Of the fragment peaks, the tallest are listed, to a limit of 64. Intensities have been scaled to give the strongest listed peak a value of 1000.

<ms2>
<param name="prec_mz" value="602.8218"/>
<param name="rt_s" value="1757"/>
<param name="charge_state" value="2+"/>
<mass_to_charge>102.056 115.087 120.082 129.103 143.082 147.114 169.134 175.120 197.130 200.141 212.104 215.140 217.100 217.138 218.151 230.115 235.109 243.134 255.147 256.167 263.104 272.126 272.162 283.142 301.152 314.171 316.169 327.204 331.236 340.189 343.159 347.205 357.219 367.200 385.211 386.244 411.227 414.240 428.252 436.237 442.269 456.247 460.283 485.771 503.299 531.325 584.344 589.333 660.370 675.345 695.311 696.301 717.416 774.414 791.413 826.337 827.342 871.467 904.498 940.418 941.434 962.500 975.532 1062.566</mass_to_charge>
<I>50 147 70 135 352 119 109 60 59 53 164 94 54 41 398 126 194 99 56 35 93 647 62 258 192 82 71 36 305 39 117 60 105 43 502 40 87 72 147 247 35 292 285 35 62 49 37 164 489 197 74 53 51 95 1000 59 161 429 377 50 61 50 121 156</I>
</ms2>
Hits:
#1 AASAIMAEITAR [99%]
Monoisotopic mass: 1203.6282 Da | Mass error: +0.7 ppm | Matched intensity: 43% | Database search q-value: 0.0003
Interpreted peaks: 175.120 is y1+ +R, 347.205 is y3+ +TA, 589.333 is y5+ +EI, 660.370 is y6+ +A, 791.413 is y7+ +M, 904.498 is y8+ +I, 975.532 is y9+ +A, 1062.566 is y10+ +S, 143.082 is b2+ +AA, 230.115 is b3+ +S, 301.152 is b4+ +A, 414.240 is b5+ +I, 212.104 is b3-H2O+, 283.142 is b4-H2O+, 115.087 is a2+, 386.244 is a5+, 197.130 is int IT-H2O, 215.140 is int IT, 243.134 is int EI, 272.162 is int SAI, 314.171 is int AEI, 316.169 is int AIM, 102.056 is imm. E

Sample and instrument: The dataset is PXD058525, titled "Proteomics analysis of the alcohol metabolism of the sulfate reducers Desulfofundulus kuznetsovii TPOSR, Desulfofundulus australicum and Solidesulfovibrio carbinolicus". The sample: material: cells; genotype: wild type; treatment: electron donor: methanol; dose: 20 mM; medium: sulfate basal medium with cobalt and vitamin B12; time: mid-exponential phase. Peptides were generated by digestion with trypsin. MS instrument: Orbitrap Exploris 480 | fragmentation: HCD.